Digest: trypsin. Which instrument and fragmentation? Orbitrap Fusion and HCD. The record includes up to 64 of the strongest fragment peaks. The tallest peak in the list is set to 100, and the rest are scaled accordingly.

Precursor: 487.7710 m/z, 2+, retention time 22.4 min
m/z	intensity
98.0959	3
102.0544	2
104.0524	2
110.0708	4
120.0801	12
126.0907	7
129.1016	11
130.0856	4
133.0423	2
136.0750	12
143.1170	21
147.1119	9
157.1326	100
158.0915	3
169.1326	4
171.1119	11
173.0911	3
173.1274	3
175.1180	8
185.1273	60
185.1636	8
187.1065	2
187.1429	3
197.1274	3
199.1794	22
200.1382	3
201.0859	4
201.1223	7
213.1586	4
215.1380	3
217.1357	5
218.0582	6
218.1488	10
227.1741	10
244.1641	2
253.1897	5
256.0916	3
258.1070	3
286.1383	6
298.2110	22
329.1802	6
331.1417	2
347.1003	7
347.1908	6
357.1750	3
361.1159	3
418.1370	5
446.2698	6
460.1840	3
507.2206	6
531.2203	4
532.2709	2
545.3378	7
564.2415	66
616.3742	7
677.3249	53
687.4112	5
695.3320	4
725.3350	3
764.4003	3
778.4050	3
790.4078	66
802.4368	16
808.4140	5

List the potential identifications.
AILLGC[Carbamidomethyl]EAK
Estimated probability: 99%

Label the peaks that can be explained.
imm(E) 102.05; y1-H2O 129.10; y1-NH3 130.09; imm(C(cam)) 133.04; LG-CO internal 143.12; y1 147.11; a2 157.13; LG internal 171.11; EA-CO internal 173.09; b2 185.13; IL-CO internal 199.18; y2-H2O 200.14; EA internal 201.09; y2-NH3 201.12; GC[Carbamidomethyl] internal 218.06; y2 218.15; IL internal 227.17; b3 298.21; y3-H2O 329.18; LGC[Carbamidomethyl] internal 331.14; GC[Carbamidomethyl]E internal 347.10; y3 347.19; C[Carbamidomethyl]EA internal 361.12; GC[Carbamidomethyl]EA internal 418.14; LGC[Carbamidomethyl]E internal 460.18; y4 507.22; y5 564.24; y6 677.32; y7 790.41